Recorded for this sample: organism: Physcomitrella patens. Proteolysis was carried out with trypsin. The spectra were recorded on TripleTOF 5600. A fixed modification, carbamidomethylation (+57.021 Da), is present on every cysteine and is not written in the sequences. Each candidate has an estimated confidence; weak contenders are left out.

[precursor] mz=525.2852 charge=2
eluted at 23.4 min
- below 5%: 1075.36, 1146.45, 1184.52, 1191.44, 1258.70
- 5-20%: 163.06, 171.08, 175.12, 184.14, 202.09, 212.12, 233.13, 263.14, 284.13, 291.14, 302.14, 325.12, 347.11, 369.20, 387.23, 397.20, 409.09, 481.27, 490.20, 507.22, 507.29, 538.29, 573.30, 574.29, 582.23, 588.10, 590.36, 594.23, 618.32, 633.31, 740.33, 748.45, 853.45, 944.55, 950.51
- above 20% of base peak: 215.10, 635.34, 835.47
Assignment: VDSLPYSIR (confidence 0.99)
Chemical formula: C47H76N12O15 | Calculated mass: 1048.5553 Da | Explained intensity: 54% | Cleavages seen: 6 of 8 | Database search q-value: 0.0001
Assignments: 175.12 = y1 | 215.10 = b2 | 284.13 = b3-H2O | 302.14 = b3 | 397.20 = b4-H2O | 538.29 = y4 | 618.32 = y5-NH3 | 635.34 = y5 | 748.45 = y6 | 835.47 = y7 | 950.51 = y8